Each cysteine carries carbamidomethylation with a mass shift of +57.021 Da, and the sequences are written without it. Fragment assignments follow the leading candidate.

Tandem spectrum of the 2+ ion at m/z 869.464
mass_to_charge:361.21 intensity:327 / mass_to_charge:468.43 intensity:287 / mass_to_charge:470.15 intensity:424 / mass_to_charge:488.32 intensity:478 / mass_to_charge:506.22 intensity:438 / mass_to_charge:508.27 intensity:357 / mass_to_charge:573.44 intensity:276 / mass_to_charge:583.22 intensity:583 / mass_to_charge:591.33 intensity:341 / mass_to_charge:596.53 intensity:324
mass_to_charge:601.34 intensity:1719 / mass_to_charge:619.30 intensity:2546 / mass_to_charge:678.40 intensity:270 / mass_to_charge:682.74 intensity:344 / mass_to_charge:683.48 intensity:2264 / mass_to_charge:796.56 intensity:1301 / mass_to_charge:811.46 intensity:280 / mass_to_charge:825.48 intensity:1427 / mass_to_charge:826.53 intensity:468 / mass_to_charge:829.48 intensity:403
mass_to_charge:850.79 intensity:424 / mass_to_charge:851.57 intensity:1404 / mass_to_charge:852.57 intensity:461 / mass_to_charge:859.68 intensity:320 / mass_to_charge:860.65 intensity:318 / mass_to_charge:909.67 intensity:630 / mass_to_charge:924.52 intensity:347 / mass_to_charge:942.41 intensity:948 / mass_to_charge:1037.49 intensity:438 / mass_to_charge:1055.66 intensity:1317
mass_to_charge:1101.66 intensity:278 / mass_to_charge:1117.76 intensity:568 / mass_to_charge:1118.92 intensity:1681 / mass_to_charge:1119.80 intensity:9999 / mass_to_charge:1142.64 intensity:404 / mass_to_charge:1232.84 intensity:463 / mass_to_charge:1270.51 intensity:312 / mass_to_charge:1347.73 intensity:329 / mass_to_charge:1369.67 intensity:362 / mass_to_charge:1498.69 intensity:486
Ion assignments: 468.43 -> y(4), 596.53 -> y(5), 683.48 -> y(6), 796.56 -> y(7), 909.67 -> y(8), 1119.80 -> y(10), 1232.84 -> y(11), 1347.73 -> y(12), 506.22 -> b(5), 619.30 -> b(6), 829.48 -> b(8), 942.41 -> b(9), 1055.66 -> b(10), 1142.64 -> b(11), 1369.67 -> b(13), 1101.66 -> y(10)-H2O, 488.32 -> b(5)-H2O, 601.34 -> b(6)-H2O, 811.46 -> b(8)-H2O, 924.52 -> b(9)-H2O, 1037.49 -> b(10)-H2O, 591.33 -> a(6)
Top candidate: SDTSDIPLLLSQVESK(+6.02) 0.99
Modifications: a heavy SILAC label on K16 | Elemental formula: C68[13C]6H126N18O29 | Calculated monoisotopic mass: 1736.9139 Da | Intensity explained: 71% | Backbone bonds with an ion: 9 of 15 | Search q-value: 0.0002 | Organism: Mus musculus | Precursor neutral mass: 1736.913 Da

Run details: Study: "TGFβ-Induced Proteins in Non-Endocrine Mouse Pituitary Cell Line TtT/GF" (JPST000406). Material from Mus musculus was analysed. Proteolytic enzyme: trypsin. Mass spectrometer used: LTQ Orbitrap. Fragment masses are of low resolution, good to about 0.5 m/z.